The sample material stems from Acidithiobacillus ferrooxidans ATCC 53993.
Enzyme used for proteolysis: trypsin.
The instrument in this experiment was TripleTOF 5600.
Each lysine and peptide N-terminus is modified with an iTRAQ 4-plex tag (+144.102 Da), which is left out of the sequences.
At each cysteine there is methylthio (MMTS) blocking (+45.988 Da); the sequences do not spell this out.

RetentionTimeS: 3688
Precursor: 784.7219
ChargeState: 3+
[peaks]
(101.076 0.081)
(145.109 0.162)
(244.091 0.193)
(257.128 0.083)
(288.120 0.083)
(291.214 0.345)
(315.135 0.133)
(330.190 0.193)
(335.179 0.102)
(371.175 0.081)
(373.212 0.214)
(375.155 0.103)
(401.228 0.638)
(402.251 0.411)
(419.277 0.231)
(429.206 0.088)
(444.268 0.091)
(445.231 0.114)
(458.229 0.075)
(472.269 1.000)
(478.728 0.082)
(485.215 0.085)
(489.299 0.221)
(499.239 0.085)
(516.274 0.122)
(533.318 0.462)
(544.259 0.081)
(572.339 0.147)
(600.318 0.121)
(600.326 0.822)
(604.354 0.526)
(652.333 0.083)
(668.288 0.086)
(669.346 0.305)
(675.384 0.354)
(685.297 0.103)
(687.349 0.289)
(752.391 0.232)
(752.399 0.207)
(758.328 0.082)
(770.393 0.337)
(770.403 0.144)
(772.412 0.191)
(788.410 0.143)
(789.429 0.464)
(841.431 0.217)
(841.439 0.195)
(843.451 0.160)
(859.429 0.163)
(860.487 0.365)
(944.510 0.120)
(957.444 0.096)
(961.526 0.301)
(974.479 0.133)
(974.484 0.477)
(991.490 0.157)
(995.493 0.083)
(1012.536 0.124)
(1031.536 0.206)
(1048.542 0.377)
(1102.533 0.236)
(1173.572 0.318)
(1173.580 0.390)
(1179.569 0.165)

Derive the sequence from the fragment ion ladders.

Neutral precursor mass: 2351.144 Da, from m/z 784.7219 at charge 3+.

y fragments, read from the C-terminus, starting with one water and one proton (19.018):
y1 291.214: +272.196 = K(+144.10)
y2 419.277: +128.063 = Q
y3 533.318: +114.041 = N
y4 604.354: +71.036 = A
y5 675.384: +71.030 = A
y6 789.429: +114.045 = N
y8 961.526: +172.097 = a gap, perhaps A + T
y9 1048.542: +87.016 = S
y10 1179.569: +131.027 = M
Beyond the last y ion, up to the whole peptide (MH+): 1172.58 = a stretch of undetermined residues

For the b series, read from the N-terminus and start from a proton (1.007):
b2 330.190: +329.183 = a gap, perhaps A + N, or G + Q, after taking off the terminal +144.10
b3 401.228: +71.038 = A
b4 472.269: +71.041 = A
b5 600.326: +128.057 = Q
b6 687.349: +87.023 = S
b7 788.410: +101.061 = T
b8 859.429: +71.019 = A
b10 1102.533: +243.104 = a gap, perhaps D + Q, or E + N, or G + W
b11 1173.572: +71.039 = A

Result: [gap 329.183]AAQSTA[gap 243.104]AMS[gap 172.097]NAANQK, incomplete where a mass is shown.

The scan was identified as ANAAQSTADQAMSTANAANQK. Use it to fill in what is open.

329.183 Da is (itraq4)-AN, whose residues add up to 329.182.
243.104 Da is DQ, whose residues add up to 243.086.
172.097 Da is TA, whose residues add up to 172.085.
Calculated mass 2351.138 Da; observed 2351.144 Da.

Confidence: 99%
Ion assignments:
y1: 291.21
y2: 419.28
y3: 533.32
y4: 604.35
y5: 675.38
y6: 789.43
y7: 860.49
y8: 961.53
y9: 1048.54
y10: 1179.57
b2: 330.19
b3: 401.23
b4: 472.27
b5: 600.33
b6: 687.35
b7: 788.41
b8: 859.43
b9: 974.48
b10: 1102.53
b11: 1173.57
y2-NH3: 402.25
y6-NH3: 772.41
y7-NH3: 843.45
y8-NH3: 944.51
y9-NH3: 1031.54
y9-NH3^2: 516.27
b6-H2O: 669.35
b7-H2O: 770.39
b8-H2O: 841.43
b9-NH3: 957.44
a4: 444.27
internal-NAA: 257.13
internal-TAD: 288.12
internal-STAD: 375.16
cleaved tag: 145.11